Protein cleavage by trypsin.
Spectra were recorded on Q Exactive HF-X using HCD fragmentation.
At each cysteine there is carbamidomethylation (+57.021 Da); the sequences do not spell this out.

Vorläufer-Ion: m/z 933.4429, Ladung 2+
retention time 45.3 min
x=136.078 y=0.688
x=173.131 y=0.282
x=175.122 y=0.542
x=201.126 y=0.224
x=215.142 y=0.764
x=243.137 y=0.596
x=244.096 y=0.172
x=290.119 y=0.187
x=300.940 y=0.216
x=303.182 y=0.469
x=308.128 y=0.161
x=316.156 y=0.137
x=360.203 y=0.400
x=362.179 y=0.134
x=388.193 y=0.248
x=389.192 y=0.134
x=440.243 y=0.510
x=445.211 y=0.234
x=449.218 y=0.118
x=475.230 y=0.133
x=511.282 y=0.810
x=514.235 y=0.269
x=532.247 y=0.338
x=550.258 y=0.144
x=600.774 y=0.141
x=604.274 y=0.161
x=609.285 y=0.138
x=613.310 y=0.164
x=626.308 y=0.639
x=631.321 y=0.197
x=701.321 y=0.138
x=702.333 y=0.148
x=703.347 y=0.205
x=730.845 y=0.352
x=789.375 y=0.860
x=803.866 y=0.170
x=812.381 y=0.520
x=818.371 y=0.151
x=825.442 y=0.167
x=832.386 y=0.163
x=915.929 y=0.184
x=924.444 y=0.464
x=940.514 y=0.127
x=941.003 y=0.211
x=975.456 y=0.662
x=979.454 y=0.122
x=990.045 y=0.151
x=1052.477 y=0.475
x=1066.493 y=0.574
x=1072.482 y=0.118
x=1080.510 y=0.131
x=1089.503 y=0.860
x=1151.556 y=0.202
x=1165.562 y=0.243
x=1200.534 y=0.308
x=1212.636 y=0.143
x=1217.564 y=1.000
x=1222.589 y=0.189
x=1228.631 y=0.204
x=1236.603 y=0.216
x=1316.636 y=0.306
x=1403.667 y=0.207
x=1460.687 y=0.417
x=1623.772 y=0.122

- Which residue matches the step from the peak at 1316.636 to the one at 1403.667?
  Spacing 87.031 -> serine (S), residue mass 87.032.

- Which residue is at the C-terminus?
  The residue is arginine (R).

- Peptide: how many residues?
  Length: 15 residues.

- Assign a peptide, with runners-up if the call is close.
  ELYGSVQNWYDAHQR [99%]

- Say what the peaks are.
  [(1217.564, "y9"), (789.375, "y6"), (1089.503, "y8"), (511.282, "y4"), (215.142, "a2"), (136.078, "imm Y"), (975.456, "y7"), (626.308, "y5"), (243.137, "b2"), (175.122, "y1"), (812.381, "y13^2+"), (440.243, "y3"), (303.182, "y2"), (924.444, "prec-18^2+"), (1460.687, "y12"), (730.845, "y12^2+"), (532.247, "b5-18"), (1200.534, "y9-17"), (1316.636, "y10"), (388.193, "b3-18"), (445.211, "b4-18"), (1403.667, "y11"), (631.321, "b6-18"), (290.119, "internal YGS-18"), (803.866, "y13-17^2+"), (308.128, "internal YGS"), (702.333, "y11^2+"), (550.258, "b5"), (600.774, "y9-17^2+"), (609.285, "y9^2+"), (1072.482, "y8-17")]

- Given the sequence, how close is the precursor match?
  Calculated m/z 933.4319 implies an error of +11.8 ppm.

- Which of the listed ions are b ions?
  b2 and b5.

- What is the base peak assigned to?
  The peak at m/z 1217.564 is assigned to y9, which represents the last 9 residues (QNWYDAHQR), charge 1+.